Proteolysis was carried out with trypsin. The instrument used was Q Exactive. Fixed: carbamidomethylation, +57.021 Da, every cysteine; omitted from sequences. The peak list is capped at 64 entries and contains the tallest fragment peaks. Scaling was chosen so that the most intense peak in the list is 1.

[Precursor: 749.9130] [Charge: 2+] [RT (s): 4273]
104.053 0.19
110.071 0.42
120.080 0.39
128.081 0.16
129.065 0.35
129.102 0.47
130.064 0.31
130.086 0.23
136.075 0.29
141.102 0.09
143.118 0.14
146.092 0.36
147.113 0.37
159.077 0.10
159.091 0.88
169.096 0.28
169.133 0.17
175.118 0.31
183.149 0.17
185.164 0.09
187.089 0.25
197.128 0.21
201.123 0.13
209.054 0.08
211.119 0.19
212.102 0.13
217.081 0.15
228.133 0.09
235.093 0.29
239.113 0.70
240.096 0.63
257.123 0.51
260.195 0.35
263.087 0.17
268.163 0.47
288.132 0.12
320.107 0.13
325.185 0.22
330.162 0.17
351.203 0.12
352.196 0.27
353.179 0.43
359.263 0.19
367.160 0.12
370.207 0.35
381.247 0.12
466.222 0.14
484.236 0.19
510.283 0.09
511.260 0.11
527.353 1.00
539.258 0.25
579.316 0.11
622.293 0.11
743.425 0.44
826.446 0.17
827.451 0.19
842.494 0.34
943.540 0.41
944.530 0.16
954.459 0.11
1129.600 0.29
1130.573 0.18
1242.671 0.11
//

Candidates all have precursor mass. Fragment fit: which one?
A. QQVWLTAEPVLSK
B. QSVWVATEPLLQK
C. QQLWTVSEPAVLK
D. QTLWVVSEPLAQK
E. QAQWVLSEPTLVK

The peptide is QQLWTVSEPAVLK (C). Match counts for b and y ions: 4 for A, 1 for B, 9 for C, 1 for D and 2 for E.

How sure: high, 99%
What each peak is: {"y1-H2O": 129.10, "y1-NH3": 130.09, "internal PA-CO": 141.10, "y1": 147.11, "W immonium": 159.09, "internal PA": 169.10, "internal TV": 201.12, "internal SE": 217.08, "b2-H2O": 239.11, "b2-NH3": 240.10, "b2": 257.12, "y2": 260.20, "internal PAV": 268.16, "internal WT": 288.13, "b3-H2O": 352.20, "b3-NH3": 353.18, "y3": 359.26, "b3": 370.21, "internal PAVL": 381.25, "y5": 527.35, "b4-NH3": 539.26, "y7": 743.43, "y8": 842.49, "y9": 943.54, "b8-H2O": 954.46}